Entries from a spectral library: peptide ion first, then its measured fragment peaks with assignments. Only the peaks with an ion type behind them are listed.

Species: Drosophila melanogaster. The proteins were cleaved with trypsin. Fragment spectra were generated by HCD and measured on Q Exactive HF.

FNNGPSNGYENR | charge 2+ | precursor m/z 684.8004
m/z 120.081 (I 100) [imm F];
m/z 175.119 (I 36) [y1];
m/z 234.123 (I 9) [a2];
m/z 245.094 (I 10) [b2-NH3];
m/z 262.119 (I 36) [b2];
m/z 289.163 (I 27) [y2];
m/z 418.205 (I 14) [y3];
m/z 468.711 (I 27) [y8^2+];
m/z 638.288 (I 49) [y5];
m/z 752.329 (I 16) [y6];
m/z 936.412 (I 47) [y8];
m/z 1090.452 (I 12) [y10-NH3];
m/z 1107.480 (I 37) [y10]
Certainty: near certain

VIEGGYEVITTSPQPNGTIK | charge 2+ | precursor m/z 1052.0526
m/z 185.166 (I 11) [a2];
m/z 213.160 (I 6) [b2];
m/z 293.116 (I 6) [internal-YE];
m/z 407.158 (I 10) [internal-EGGY];
m/z 418.265 (I 5) [y4];
m/z 611.353 (I 7) [y6-H2O];
m/z 619.305 (I 8) [b6];
m/z 629.364 (I 85) [y6];
m/z 748.354 (I 25) [b7];
m/z 819.427 (I 7) [a8];
m/z 847.417 (I 23) [b8];
m/z 854.479 (I 61) [y8];
m/z 941.506 (I 62) [y9];
m/z 1042.555 (I 44) [y10];
m/z 1125.594 (I 8) [y11-H2O];
m/z 1143.601 (I 100) [y11];
m/z 1256.683 (I 87) [y12];
m/z 1355.741 (I 27) [y13];
m/z 1484.792 (I 20) [y14];
m/z 1761.911 (I 6) [y17]
Certainty: near certain

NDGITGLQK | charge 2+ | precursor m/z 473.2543
m/z 84.045 (I 6) [imm Q-NH3];
m/z 84.081 (I 11) [imm K-NH3];
m/z 86.097 (I 100) [imm L/I];
m/z 87.056 (I 27) [a1];
m/z 88.040 (I 31) [imm D];
m/z 101.072 (I 10) [imm Q];
m/z 129.103 (I 17) [y1-H2O];
m/z 130.087 (I 9) [y1-NH3];
m/z 143.118 (I 9) [internal-GI-CO];
m/z 147.113 (I 17) [y1];
m/z 171.113 (I 8) [internal-GI];
m/z 187.145 (I 11) [internal-IT-CO];
m/z 202.083 (I 16) [a2];
m/z 212.066 (I 4) [b2-H2O];
m/z 213.051 (I 5) [b2-NH3];
m/z 215.139 (I 4) [internal-IT];
m/z 230.077 (I 38) [b2];
m/z 242.149 (I 2) [internal-LQ];
m/z 257.161 (I 9) [y2-H2O];
m/z 258.145 (I 17) [y2-NH3];
m/z 270.071 (I 3) [b3-NH3];
m/z 272.161 (I 5) [internal-GIT];
m/z 275.171 (I 11) [y2];
m/z 286.140 (I 13) [internal-DGI];
m/z 287.099 (I 15) [b3];
m/z 299.174 (I 3) [internal-GLQ];
m/z 388.254 (I 2) [y3];
m/z 400.219 (I 6) [internal-TGLQ];
m/z 445.279 (I 19) [y4];
m/z 529.300 (I 2) [y5-NH3];
m/z 546.326 (I 43) [y5];
m/z 659.405 (I 5) [y6];
m/z 716.431 (I 15) [y7];
m/z 831.463 (I 4) [y8]
Certainty: near certain

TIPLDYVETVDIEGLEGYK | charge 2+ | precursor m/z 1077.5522
m/z 187.144 (I 32) [a2];
m/z 312.192 (I 6) [b3];
m/z 326.171 (I 100) [internal-PLD];
m/z 367.199 (I 7) [y3];
m/z 489.233 (I 42) [internal-PLDY];
m/z 496.239 (I 8) [y4];
m/z 588.302 (I 10) [internal-PLDYV];
m/z 666.346 (I 19) [y6];
m/z 717.346 (I 9) [internal-PLDYVE];
m/z 795.387 (I 11) [y7];
m/z 908.470 (I 29) [y8];
m/z 970.484 (I 7) [y17^2+];
m/z 1023.502 (I 38) [y9];
m/z 1122.562 (I 11) [y10];
m/z 1223.602 (I 30) [y11];
m/z 1352.651 (I 56) [y12];
m/z 1451.714 (I 22) [y13];
m/z 1452.729 (I 23) [y13 isotope];
m/z 1614.802 (I 19) [y14];
m/z 1711.786 (I 7) [y15-H2O];
m/z 1729.825 (I 42) [y15]
Certainty: near certain

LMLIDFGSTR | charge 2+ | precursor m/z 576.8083
m/z 86.097 (I 87) [imm L/I];
m/z 120.081 (I 50) [imm F];
m/z 121.086 (I 3) [imm F isotope];
m/z 175.119 (I 19) [y1];
m/z 217.136 (I 98) [a2];
m/z 245.131 (I 100) [b2];
m/z 342.201 (I 5) [internal-LID];
m/z 358.214 (I 46) [b3];
m/z 420.220 (I 8) [y4];
m/z 567.288 (I 56) [y5];
m/z 682.317 (I 64) [y6];
m/z 795.397 (I 42) [y7];
m/z 908.489 (I 70) [y8]
Certainty: near certain